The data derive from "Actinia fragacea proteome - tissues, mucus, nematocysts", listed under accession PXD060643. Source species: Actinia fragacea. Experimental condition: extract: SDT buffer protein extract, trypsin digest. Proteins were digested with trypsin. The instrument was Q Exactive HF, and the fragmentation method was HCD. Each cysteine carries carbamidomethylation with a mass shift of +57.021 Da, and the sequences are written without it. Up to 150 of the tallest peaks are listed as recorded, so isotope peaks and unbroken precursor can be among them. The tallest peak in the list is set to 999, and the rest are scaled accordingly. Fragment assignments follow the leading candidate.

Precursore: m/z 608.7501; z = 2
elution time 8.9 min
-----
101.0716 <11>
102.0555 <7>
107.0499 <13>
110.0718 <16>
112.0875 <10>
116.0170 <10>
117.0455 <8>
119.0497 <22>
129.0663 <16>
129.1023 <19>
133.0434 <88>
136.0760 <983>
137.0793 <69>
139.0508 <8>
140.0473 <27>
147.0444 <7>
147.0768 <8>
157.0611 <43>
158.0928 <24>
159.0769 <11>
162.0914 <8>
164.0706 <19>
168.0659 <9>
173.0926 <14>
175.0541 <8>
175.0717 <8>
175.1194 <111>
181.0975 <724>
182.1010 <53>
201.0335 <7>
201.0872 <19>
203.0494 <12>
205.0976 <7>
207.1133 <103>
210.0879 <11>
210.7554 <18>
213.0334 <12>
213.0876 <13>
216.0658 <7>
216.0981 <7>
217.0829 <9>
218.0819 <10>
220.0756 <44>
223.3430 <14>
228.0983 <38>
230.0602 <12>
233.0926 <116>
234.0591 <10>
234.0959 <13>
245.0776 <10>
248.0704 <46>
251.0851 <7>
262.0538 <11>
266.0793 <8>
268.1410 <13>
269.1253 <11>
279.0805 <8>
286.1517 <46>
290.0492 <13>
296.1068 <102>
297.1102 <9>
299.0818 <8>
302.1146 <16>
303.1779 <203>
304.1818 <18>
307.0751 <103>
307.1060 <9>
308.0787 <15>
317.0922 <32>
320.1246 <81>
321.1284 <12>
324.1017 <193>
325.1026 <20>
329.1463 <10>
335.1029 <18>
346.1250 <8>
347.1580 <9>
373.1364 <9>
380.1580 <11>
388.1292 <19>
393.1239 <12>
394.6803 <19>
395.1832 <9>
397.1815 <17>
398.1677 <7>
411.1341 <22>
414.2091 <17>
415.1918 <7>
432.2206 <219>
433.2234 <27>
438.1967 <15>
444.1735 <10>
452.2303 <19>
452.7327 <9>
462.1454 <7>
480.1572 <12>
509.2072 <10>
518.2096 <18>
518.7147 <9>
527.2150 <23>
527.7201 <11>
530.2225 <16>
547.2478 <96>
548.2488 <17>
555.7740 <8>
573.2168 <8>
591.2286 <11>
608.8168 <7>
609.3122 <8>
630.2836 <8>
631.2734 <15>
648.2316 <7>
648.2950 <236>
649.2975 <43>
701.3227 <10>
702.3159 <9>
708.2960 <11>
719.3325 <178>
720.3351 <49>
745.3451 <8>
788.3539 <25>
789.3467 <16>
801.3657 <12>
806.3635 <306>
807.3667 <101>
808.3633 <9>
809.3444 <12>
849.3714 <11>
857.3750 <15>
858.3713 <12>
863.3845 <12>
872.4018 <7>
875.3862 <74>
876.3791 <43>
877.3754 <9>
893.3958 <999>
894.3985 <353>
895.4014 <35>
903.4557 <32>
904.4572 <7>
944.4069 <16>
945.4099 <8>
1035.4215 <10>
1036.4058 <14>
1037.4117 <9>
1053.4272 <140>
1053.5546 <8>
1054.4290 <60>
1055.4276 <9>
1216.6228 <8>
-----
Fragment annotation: 175.1194: y1 +R, 303.1779: y2 +Q, 432.2206: y3 +E, 547.2478: y4 +D, 648.2950: y5 +T, 719.3325: y6 +A, 806.3635: y7 +S, 893.3958: y8 +S, 1053.4272: y9 +C, 527.2150: y9^2, 324.1017: b2 +YC, 411.1341: b3 +S, 158.0928: y1-NH3, 286.1517: y2-NH3, 414.2091: y3-H2O, 415.1918: y3-NH3, 530.2225: y4-NH3, 630.2836: y5-H2O, 631.2734: y5-NH3, 701.3227: y6-H2O, 788.3539: y7-H2O, 394.6803: y7-H2O^2, 875.3862: y8-H2O, 438.1967: y8-H2O^2, 1035.4215: y9-H2O, 1036.4058: y9-NH3, 518.2096: y9-H2O^2, 393.1239: b3-H2O, 480.1572: b4-H2O, 296.1068: a2, 147.0768: SS-CO internal, 157.0611: SS-H2O internal, 159.0769: SA internal, 173.0926: AT internal, 175.0717: SS internal, 217.0829: TD internal, 220.0756: CS-CO internal, 230.0602: CS-H2O internal, 245.0776: DE internal, 248.0704: CS internal, 317.0922: CSS-H2O internal, 335.1029: CSS internal, 346.1250: TDE internal, 347.1580: SSAT internal, 373.1364: DEQ internal, 101.0716: Imm-Q, 102.0555: Imm-E, 112.0875: Imm-R-NH3, 133.0434: Imm-C(cam), 136.0760: Imm-Y, 137.0793: Imm-Y isotope, 297.1102: a2 isotope, 304.1818: y2 isotope, 325.1026: b2 isotope, 395.1832: y7-H2O^2 isotope, 433.2234: y3 isotope, 518.7147: y9-H2O^2 isotope, 527.7201: y9^2 isotope, 548.2488: y4 isotope, 649.2975: y5 isotope, 720.3351: y6 isotope, 807.3667: y7 isotope, 808.3633: y7 2nd isotope, 894.3985: y8 isotope, 895.4014: y8 2nd isotope, 1037.4117: y9-NH3 isotope, 1054.4290: y9 isotope, 1055.4276: y9 2nd isotope
Sequence: YCSSATDEQR
Estimated confidence: firm
Other candidates: -
Elemental formula: C47H73N15O21S; Error: +2.5 ppm; Bond coverage: 9 of 9; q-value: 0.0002; Neutral mass: 1215.486 Da